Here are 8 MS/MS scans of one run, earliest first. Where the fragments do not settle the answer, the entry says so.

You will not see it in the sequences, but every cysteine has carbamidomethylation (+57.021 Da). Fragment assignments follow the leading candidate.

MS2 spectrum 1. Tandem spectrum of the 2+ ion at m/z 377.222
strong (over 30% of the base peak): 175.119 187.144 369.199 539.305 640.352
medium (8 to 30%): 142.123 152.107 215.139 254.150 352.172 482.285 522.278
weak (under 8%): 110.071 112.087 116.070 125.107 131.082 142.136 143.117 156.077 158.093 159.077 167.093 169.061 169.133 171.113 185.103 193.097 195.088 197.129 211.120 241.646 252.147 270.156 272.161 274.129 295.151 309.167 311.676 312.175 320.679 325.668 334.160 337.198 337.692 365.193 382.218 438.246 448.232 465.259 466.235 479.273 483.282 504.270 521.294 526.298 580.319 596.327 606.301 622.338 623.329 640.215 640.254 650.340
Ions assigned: 175.119 y1, 312.175 y2, 369.199 y3, 482.285 y4, 241.646 y4++, 539.305 y5, 270.156 y5++, 640.352 y6, 320.679 y6++, 215.139 b2, 272.161 b3, 158.093 y1-NH3, 295.151 y2-NH3, 352.172 y3-NH3, 465.259 y4-NH3, 522.278 y5-NH3, 622.338 y6-H2O, 623.329 y6-NH3, 311.676 y6-H2O++, 197.129 b2-H2O, 254.150 b3-H2O, 187.144 a2, 131.082 int(TG-CO), 143.117 int(GL-CO), 159.077 int(TG), 167.093 int(GH-CO), 171.113 int(GL), 195.088 int(GH), 365.193 int(GLGH), 110.071 imm. H, 112.087 imm. R-NH3
Peptide candidates:
1. LTGLGHR: very strong
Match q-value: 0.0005

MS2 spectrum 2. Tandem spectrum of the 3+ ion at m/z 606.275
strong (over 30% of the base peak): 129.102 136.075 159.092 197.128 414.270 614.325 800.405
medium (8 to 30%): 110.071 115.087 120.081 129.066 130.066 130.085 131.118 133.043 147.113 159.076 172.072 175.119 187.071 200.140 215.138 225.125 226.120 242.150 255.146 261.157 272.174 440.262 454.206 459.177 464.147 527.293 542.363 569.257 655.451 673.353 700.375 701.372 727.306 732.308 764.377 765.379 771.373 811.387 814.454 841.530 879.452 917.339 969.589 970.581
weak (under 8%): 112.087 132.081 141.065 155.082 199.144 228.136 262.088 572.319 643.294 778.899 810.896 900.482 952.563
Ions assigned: 175.119 y1, 272.174 y2, 440.262 y4, 527.293 y5, 614.325 y6, 800.405 y7, 262.088 b2, 464.147 b4, 917.339 b9, 255.146 y2-NH3, 133.043 a1, 454.206 int(PQGNG), 112.087 imm. R-NH3, 159.092 imm. W
Peptide candidates:
1. CTSDPQGNGVWSSPAPR as its M+1 isotope: very strong
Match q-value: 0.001

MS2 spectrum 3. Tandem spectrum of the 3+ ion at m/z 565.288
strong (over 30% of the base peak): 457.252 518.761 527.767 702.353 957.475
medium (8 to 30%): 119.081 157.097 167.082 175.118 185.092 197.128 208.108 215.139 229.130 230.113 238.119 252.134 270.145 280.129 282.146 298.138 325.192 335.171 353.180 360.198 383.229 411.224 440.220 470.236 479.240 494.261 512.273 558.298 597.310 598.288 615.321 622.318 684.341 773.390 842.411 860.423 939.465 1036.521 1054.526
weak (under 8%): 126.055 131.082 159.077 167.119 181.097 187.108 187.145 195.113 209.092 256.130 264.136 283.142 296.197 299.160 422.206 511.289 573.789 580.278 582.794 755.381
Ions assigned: 755.381 y6, 1054.526 y9, 527.767 y9++, 197.128 b2, 511.289 b6, 1036.521 y9-H2O, 518.761 y9-H2O++, 622.318 b7-H2O, 238.119 int(PTG-H2O), 256.130 int(PTG)
Peptide candidates:
1. VPTGGVEEGLLERHSN: weak

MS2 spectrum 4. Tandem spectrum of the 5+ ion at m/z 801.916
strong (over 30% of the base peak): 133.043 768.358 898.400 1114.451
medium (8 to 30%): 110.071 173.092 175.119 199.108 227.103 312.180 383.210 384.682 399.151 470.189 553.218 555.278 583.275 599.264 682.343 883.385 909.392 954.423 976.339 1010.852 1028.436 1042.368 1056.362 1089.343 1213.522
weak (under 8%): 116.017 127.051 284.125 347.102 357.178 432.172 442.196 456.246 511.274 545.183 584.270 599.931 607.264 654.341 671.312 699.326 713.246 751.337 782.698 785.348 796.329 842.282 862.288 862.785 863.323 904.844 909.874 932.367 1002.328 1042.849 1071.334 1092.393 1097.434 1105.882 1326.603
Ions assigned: 175.119 y1, 312.180 y2, 383.210 y3, 511.274 y4, 671.312 y5, 768.358 y6, 384.682 y6++, 883.385 y7, 442.196 y7++, 954.423 y8, 1114.451 y9, 1213.522 y10, 607.264 y10++, 1326.603 y11, 699.326 y12++, 785.348 y14++, 898.400 y16++, 599.264 y16+++, 553.218 b5, 713.246 b6, 842.282 b7, 1002.328 b8, 1089.343 b9, 545.183 b9++, 976.339 b18++, 1056.362 b19++, 1105.882 b20++, 751.337 y6-NH3, 1097.434 y9-NH3, 1071.334 b9-H2O, 199.108 int(PE-CO), 227.103 int(PE), 284.125 int(PEG), 347.102 int(CAD), 357.178 int(GDAL), 399.151 int(PEGD), 470.189 int(PEGDA), 583.275 int(PEGDAL), 110.071 imm. H, 133.043 imm. C(cam)
Peptide candidates:
1. GDGWHCECSPGSCGPGLDCVPEGDALVCADPCQAHR with a sodium ion in place of a proton (+21.982 Da); the site is not settled: strong

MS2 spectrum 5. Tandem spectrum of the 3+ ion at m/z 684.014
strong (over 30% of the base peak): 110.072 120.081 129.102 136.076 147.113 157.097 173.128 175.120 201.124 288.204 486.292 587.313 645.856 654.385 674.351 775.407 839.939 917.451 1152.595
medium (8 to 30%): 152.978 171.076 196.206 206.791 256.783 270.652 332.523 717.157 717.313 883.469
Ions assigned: 175.120 y1, 288.204 y2, 587.313 y5, 674.351 y6, 1152.595 y10, 201.124 b2, 173.128 a2, 110.072 imm. H, 120.081 imm. F, 136.076 imm. Y
Peptide candidates:
1. ISDQGFHITYLTSPSDLR: strong
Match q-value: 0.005

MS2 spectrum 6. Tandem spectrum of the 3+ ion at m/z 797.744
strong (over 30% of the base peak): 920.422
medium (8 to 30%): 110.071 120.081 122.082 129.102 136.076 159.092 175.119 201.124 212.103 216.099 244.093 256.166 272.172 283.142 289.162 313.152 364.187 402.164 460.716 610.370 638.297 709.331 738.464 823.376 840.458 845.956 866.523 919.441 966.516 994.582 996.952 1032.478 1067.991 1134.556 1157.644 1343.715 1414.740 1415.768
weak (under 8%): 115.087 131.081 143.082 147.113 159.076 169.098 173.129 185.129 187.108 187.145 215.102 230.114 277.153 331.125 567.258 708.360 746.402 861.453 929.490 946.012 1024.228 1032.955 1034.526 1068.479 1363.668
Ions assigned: 175.119 y1, 289.162 y2, 567.258 y4, 638.297 y5, 709.331 y6, 823.376 y7, 920.422 y8, 460.716 y8++, 1134.556 y10, 1363.668 y12, 215.102 b2, 929.490 b9, 840.458 b8-H2O, 187.108 a2, 283.142 int(PNA), 136.076 imm. Y
Peptide candidates:
1. VN(deam)LTTNTIAVTQTLPNAAYN(deam)NR: strong
2. VNLTTN(deam)TIAVTQTLPNAAYN(deam)NR: very weak
3. VN(deam)LTTNTIAVTQTLPNAAYNN(deam)R: very weak
The doubt is over which residue is modified.
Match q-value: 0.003

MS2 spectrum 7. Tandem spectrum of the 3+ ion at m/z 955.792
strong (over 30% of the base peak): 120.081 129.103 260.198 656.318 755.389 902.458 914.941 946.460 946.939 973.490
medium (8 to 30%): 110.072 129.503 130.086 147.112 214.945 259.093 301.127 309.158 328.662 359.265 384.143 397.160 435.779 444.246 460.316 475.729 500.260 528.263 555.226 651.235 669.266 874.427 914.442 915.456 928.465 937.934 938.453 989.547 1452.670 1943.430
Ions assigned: 147.112 y1, 260.198 y2, 359.265 y3, 460.316 y4, 989.547 y9, 1452.670 y13, 946.460 y17++, 301.127 b2, 528.263 b4, 656.318 b5, 328.662 b5++, 755.389 b6, 902.458 b7, 973.490 b8, 129.103 y1-H2O, 130.086 y1-NH3, 914.442 y17-CH4SO++, 937.934 y17-NH3++, 397.160 b3-H2O, 500.260 a4, 259.093 int(EE), 309.158 int(PPN), 555.226 int(PPNMD), 669.266 int(PPNMDN), 110.072 imm. H, 120.081 imm. F, 914.941 y17-CH4SO++ iso1
Peptide candidates:
1. HYNLQVFAPPNMDNSM(ox)GTEEITVLK as its M+1 isotope: strong
2. HYNLQVFAPPNM(ox)DNSMGTEEITVLK as its M+1 isotope: very weak
The doubt is over which residue is modified.
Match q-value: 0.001

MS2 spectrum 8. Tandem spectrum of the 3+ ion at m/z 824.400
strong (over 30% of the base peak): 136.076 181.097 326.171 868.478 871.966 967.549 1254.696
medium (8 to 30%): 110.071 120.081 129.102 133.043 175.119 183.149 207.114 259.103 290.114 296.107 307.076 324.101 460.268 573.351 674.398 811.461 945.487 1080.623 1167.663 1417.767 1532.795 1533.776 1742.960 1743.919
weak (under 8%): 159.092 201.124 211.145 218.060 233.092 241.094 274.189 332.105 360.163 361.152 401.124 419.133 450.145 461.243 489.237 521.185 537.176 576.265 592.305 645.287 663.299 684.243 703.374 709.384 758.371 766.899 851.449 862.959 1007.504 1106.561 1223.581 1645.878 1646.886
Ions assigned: 175.119 y1, 274.189 y2, 460.268 y3, 573.351 y4, 674.398 y5, 811.461 y6, 868.478 y7, 967.549 y8, 1080.623 y9, 1167.663 y10, 1254.696 y11, 1417.767 y12, 709.384 y12++, 1532.795 y13, 766.899 y13++, 1645.878 y14, 871.966 y15++, 945.487 y16++, 324.101 b2, 851.449 y7-NH3, 862.959 y15-H2O++, 296.107 a2, 183.149 int(PL-CO), 201.124 int(SI), 211.145 int(PL), 218.060 int(CG), 241.094 int(GNS-H2O), 259.103 int(GNS), 326.171 int(PLN(deam)), 332.105 int(CGN), 419.133 int(CGNS), 489.237 int(PLN(deam)Y), 576.265 int(PLN(deam)YS), 663.299 int(PLN(deam)YSS), 110.071 imm. H, 120.081 imm. F, 133.043 imm. C(cam), 136.076 imm. Y, 159.092 imm. W, 1646.886 y14 iso1
Peptide candidates:
1. YCGNSFPLN(deam)YSSIVGHTLWVR: very strong
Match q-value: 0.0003

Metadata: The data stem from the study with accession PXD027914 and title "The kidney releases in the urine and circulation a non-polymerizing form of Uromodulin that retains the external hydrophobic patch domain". This one is from Homo sapiens. Experimental condition: material: urine; method: Orbitrap Exploris 480, FAIMS 3 compensation voltages, 180 min gradient. Enzyme used for proteolysis: trypsin. Fragmentation was carried out by HCD.